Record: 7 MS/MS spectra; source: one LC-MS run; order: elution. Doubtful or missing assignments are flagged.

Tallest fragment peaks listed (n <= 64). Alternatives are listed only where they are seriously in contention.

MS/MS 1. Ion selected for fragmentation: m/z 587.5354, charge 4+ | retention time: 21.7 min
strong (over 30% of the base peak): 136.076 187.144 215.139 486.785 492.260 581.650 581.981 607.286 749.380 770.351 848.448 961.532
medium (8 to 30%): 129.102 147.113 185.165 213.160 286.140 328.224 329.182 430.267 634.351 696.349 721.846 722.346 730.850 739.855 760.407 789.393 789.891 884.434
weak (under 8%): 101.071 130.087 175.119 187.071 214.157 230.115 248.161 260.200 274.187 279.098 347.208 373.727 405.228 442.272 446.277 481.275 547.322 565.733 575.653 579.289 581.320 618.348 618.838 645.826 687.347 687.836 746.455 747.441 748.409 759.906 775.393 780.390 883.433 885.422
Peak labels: [(136.076, "imm. Y"), (607.286, "y_5+"), (492.260, "y_4+"), (770.351, "y_6+"), (730.850, "b_14-H2O++"), (739.855, "b_14++"), (789.891, "b_15++ iso1"), (286.140, "b_3+"), (789.393, "b_15++"), (175.119, "y_1+"), (780.390, "b_15-H2O++"), (405.228, "y_3+"), (187.071, "b_2+"), (274.187, "y_2+")]
Likeliest peptide: GEVLGKYHPHGDTSVYDSMVR (prob. 99%)
Mods: none
Error: +2.6 ppm
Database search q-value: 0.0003
Neutral mass: 2346.112 Da
Peptide ends: one end was not made by the enzyme
Order taken from the database: G1-E2, L4-S14

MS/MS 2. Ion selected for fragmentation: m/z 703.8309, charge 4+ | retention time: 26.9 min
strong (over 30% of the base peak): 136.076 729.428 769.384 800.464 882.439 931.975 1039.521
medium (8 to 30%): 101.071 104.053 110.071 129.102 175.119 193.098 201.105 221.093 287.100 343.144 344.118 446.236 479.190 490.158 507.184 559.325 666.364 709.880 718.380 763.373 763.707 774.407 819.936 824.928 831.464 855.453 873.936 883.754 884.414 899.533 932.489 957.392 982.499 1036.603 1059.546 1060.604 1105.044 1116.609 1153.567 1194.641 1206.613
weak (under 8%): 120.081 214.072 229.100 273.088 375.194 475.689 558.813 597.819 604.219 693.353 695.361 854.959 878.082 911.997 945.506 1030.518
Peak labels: [(136.076, "imm. Y"), (882.439, "y_17++"), (769.384, "y_22+++"), (800.464, "y_8+"), (1039.521, "y_20++"), (729.428, "y_7+"), (931.975, "y_18++"), (446.236, "y_4+"), (559.325, "y_5+"), (982.499, "y_19++"), (824.928, "y_16++"), (507.184, "b_5+"), (709.880, "y_14++"), (221.093, "b_2+"), (1153.567, "y_22++"), (343.144, "internal NPM"), (1105.044, "y_21++"), (490.158, "b_5-NH3+"), (899.533, "y_9+"), (193.098, "a_2+"), (666.364, "y_13++"), (287.100, "internal N[Deamidated]GN"), (774.407, "y_15++"), (201.105, "internal PM-CO"), (883.754, "y_26+++"), (175.119, "y_1+"), (344.118, "internal GN[Deamidated]GN"), (104.053, "imm. M"), (479.190, "a_5+"), (110.071, "imm. H"), (957.392, "b_18++"), (229.100, "internal PM"), (1030.518, "y_20-H2O++"), (693.353, "y_20+++")]
Likeliest peptide: YGN[Deamidated]GNPMNTVDTESHGTHVAGIIAAER (prob. 90%); or YGNGN[Deamidated]PMNTVDTESHGTHVAGIIAAER (prob. 10%)
Positional isomers that this scan does not fully resolve.
Mods: deamidation on N3
Error: +2.2 ppm
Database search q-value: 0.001
Neutral mass: 2811.294 Da
Order taken from the database: N3-N5, H15-H18, G21-I22, A24-E26

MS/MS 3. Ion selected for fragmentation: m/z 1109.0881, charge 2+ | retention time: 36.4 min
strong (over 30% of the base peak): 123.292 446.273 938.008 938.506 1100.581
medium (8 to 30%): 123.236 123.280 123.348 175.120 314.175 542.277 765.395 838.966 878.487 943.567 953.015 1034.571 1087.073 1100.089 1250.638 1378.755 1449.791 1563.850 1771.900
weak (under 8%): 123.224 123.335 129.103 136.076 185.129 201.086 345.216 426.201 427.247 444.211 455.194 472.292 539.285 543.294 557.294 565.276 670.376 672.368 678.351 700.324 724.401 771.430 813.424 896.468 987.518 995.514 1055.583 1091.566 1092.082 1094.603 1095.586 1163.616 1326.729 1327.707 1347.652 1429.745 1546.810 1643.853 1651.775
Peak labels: [(446.273, "y_4+"), (1100.581, "precursor-NH3++"), (938.506, "y_17++ iso1"), (938.008, "y_17++"), (1771.900, "b_16+"), (1100.089, "precursor-H2O++"), (175.120, "y_1+"), (765.395, "y_14-H2O++"), (943.567, "y_8+"), (878.487, "y_16-H2O++"), (444.211, "b_4+"), (670.376, "b_6+"), (995.514, "y_18++"), (557.294, "b_5+"), (672.368, "y_12++"), (426.201, "b_4-H2O+"), (1643.853, "y_15-NH3+"), (771.430, "b_7+"), (539.285, "b_5-H2O+"), (543.294, "y_5-H2O+")]
Likeliest peptide: INDTLLTCPTSDRILDGITR (prob. 90%)
Neutral mass: 2216.162 Da

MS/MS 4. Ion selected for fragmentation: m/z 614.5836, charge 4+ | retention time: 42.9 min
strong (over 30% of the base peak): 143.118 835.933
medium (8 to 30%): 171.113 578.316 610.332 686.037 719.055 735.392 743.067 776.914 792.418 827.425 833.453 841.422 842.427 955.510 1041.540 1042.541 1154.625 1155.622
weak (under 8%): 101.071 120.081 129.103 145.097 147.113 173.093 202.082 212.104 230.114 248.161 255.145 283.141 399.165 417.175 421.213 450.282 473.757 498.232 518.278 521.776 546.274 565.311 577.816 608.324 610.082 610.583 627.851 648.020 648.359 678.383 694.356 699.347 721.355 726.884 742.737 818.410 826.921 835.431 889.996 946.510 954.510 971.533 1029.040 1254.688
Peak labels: [(1155.622, "y_10-H2O+"), (1042.541, "y_9-H2O+"), (719.055, "y_18+++"), (776.914, "y_13++"), (686.037, "y_17+++"), (578.316, "y_10-H2O++"), (743.067, "y_19+++ iso1"), (833.453, "y_14++"), (610.332, "precursor-NH3++++"), (101.071, "a_2+"), (648.359, "y_16+++ iso1"), (129.103, "y_1-H2O+"), (946.510, "y_8+"), (147.113, "y_1+"), (742.737, "y_19+++"), (473.757, "y_8++"), (721.355, "y_6+"), (230.114, "b_3+"), (648.020, "y_16+++"), (521.776, "y_9-H2O++"), (248.161, "y_2+"), (610.583, "precursor-NH3++++ iso1"), (971.533, "y_16++"), (699.347, "internal PKENMV"), (212.104, "b_3-H2O+"), (610.082, "precursor-H2O++++"), (283.141, "b_4-H2O+"), (889.996, "y_15++"), (518.278, "y_13+++")]
Likeliest peptide: GATAVNYLLHEILNPKENMVTK (prob. 99%)
Mods: none
Error: +4.6 ppm
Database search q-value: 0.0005
Neutral mass: 2454.305 Da
Peptide ends: one end was not made by the enzyme
Order taken from the database: G1-T3, H10-N14, P15-K16, E17-V20

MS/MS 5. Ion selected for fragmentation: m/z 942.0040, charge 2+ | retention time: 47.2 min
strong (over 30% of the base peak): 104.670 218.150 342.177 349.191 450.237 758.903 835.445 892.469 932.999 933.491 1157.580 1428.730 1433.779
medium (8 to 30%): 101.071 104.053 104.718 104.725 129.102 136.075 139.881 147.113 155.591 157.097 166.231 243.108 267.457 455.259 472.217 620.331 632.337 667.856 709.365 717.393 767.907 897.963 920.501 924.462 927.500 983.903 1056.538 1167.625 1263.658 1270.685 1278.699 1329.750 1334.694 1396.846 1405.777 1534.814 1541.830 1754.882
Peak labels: [(1428.730, "y_14+"), (342.177, "b_3+"), (933.491, "precursor-NH3++"), (450.237, "y_4+"), (892.469, "y_17++"), (218.150, "y_2+"), (835.445, "y_16++"), (349.191, "y_3+"), (1157.580, "y_11+"), (932.999, "precursor-H2O++"), (1433.779, "b_14+"), (147.113, "y_1+"), (1541.830, "y_15+"), (1334.694, "b_13+"), (1534.814, "b_15+"), (104.053, "imm. M"), (1270.685, "y_12+"), (1056.538, "y_10+"), (1263.658, "b_12+"), (101.071, "imm. Q"), (129.102, "y_1-H2O+"), (243.108, "internal NQ"), (455.259, "b_4+")]
Likeliest peptide: VNQIGTLTETIAAVTMAK with a sodium ion in place of a proton (+21.982 Da) (unlocalised) (prob. 90%)
Neutral mass: 1881.993 Da

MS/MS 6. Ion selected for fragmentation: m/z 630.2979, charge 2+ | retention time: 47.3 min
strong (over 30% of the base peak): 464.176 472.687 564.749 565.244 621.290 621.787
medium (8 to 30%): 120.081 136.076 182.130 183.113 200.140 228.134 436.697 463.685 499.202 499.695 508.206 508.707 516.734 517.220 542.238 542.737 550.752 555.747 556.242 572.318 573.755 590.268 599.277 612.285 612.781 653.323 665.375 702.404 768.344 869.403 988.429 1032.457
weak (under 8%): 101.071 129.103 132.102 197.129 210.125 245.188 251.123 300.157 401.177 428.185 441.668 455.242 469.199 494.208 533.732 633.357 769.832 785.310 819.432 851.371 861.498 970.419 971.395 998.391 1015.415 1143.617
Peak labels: [(621.787, "precursor-NH3++"), (621.290, "precursor-H2O++"), (200.140, "a_2+"), (136.076, "imm. Y"), (653.323, "y_6+"), (1032.457, "y_9+"), (768.344, "y_7+"), (228.134, "b_2+"), (869.403, "y_8+"), (469.199, "y_4+"), (210.125, "b_2-H2O+"), (132.102, "y_1+"), (1015.415, "b_9+"), (101.071, "a_1+"), (851.371, "y_8-H2O+"), (300.157, "internal DAI"), (998.391, "b_9-NH3+"), (245.188, "y_2+")]
Likeliest peptide: QVYTDAIDALL, carrying a calcium ion in place of two protons (+37.947 Da) at an undetermined site (prob. 75%)
Neutral mass: 1258.581 Da

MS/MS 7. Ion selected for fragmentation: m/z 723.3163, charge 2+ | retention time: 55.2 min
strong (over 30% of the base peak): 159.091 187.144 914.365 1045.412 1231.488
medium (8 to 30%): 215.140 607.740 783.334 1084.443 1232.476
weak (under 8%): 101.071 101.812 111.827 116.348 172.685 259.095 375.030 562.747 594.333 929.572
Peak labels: no assignments
Likeliest peptide: no confident match
Neutral mass: 1444.618 Da

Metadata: Organisms in this study: Cellulophaga lytica and Pseudosulfitobacter pseudonitzschiae. Sample conditions: material: cells from agar colonies; medium: RMAR agar (1.2% agar). Peptides were generated by digestion with trypsin. The instrument in this experiment was Orbitrap Exploris 480; ions were fragmented by HCD.